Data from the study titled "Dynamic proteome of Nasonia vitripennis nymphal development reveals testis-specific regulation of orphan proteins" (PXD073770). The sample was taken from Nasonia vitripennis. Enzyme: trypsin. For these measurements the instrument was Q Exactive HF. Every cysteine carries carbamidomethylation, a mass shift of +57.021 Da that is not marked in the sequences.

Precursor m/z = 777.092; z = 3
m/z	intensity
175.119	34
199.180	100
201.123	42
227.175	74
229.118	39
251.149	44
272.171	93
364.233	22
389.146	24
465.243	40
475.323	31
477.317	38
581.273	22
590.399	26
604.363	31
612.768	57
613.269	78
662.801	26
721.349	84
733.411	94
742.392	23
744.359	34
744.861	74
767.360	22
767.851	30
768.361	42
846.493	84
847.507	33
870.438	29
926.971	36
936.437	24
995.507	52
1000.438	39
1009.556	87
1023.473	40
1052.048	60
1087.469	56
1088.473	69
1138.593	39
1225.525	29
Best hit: IILHIKEDQTEYLEESKIK (very strong)
Modified residues: none; Calculated monoisotopic mass: 2328.2577 Da; Explained intensity: 46%; Observed mass: 2328.254 Da; Residues the ladder does not order: K6-T10, S16-K19
Annotation: 199.18 = a2, 227.18 = b2, 251.15 = internal-LH, 364.23 = internal-ILH, 475.32 = y4, 477.32 = b4, 590.40 = b5, 604.36 = y5, 733.41 = y6, 742.39 = b12++, 846.49 = y7, 870.44 = y14++, 926.97 = y15++, 995.51 = y16++, 1009.56 = y8, 1052.05 = y17++, 1138.59 = y9